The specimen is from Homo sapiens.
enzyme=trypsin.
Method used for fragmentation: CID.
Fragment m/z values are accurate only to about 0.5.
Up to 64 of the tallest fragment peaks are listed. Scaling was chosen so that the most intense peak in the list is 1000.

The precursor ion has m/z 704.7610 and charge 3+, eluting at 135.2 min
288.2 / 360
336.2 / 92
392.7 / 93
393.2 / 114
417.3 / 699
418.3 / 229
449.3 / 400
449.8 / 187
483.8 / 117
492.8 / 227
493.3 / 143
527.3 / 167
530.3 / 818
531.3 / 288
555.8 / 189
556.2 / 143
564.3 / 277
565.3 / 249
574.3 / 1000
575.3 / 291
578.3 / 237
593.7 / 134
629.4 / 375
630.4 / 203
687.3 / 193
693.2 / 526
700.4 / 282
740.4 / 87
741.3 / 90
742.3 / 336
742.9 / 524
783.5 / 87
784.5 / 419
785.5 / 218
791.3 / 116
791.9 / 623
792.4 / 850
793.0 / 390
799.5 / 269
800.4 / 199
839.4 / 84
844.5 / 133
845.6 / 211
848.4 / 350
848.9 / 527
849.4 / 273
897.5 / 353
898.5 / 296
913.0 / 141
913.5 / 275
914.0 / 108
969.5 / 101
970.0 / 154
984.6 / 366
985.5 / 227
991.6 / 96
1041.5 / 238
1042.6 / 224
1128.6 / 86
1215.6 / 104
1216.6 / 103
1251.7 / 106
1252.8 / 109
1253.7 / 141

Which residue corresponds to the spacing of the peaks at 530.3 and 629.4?
Gap of 99.1 observed, consistent with residue mass 99.1 for valine (V).

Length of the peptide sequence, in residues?
18 amino acid residues.

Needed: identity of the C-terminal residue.
The residue is arginine (R).

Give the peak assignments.
| m/z | ion |
|---|---|
| 288.2 | y2 +LR |
| 417.3 | y3 +E |
| 530.3 | y4 +L |
| 629.4 | y5 +V |
| 700.4 | y6 +A |
| 799.5 | y7 +V |
| 492.8 | y9++ +GQ |
| 1041.5 | y10 +G |
| 1215.6 | y12 +SS |
| 574.3 | b3 +(tmtpro)-VAV |
| 784.5 | b5 +PL |
| 897.5 | b6 +L |
| 449.3 | b6++ |
| 593.7 | b10++ |
| 742.9 | b13++ +QVA |
| 792.4 | b14++ +V |
| 848.9 | b15++ +L |
| 913.0 | b16++ +E |
| 969.5 | b17++ +L |
| 555.8 | y11-H2O++ or b9-H2O++ |
| 984.6 | y9 or b7 |
| 1128.6 | y11 or b9 |
| 418.3 | y3 isotope |
| 531.3 | y4 isotope |
| 575.3 | b3 isotope |
| 630.4 | y5 isotope |
| 785.5 | b5 isotope |

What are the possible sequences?
(tmtpro)-VAVPLLSSGGQVAVLELR [confident]

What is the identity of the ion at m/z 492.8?
m/z 492.8 is labelled y9++, which refers to the last 9 residues (GQVAVLELR), charge 2+.

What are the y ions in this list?
y2, y3, y4, y5, y6, y7, y9, y10 and y12.